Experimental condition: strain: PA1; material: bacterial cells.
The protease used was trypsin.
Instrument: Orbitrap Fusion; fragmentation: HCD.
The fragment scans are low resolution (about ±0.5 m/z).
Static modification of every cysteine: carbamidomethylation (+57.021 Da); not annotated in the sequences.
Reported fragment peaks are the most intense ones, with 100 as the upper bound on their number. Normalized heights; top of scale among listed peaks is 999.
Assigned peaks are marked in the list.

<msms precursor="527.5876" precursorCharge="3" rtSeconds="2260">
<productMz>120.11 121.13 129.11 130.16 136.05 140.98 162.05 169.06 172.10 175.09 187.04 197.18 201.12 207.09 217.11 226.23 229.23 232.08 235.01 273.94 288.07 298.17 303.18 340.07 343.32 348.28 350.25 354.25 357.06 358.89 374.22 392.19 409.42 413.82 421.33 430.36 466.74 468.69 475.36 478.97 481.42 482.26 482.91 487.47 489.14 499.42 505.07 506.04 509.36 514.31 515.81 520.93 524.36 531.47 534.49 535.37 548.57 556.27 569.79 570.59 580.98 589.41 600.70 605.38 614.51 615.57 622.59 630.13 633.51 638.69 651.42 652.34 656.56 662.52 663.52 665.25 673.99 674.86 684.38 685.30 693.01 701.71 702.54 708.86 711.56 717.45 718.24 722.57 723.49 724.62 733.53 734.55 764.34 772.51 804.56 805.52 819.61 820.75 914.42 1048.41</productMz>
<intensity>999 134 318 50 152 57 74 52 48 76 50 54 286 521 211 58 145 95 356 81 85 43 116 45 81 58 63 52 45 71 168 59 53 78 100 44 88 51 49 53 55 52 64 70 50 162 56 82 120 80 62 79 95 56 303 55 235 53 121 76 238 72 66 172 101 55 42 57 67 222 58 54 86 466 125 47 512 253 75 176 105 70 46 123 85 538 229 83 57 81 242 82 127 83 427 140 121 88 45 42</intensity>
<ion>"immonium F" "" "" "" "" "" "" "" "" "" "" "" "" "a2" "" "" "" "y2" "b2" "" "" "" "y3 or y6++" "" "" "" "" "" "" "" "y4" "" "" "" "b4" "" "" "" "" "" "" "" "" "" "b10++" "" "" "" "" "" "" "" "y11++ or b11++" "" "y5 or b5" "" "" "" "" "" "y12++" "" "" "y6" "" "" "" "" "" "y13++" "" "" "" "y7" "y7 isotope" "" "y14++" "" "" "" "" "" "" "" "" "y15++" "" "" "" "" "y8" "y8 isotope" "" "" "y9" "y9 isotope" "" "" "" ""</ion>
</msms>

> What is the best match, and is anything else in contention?
FSADLDKAAGACAAGR (prob. 0.99)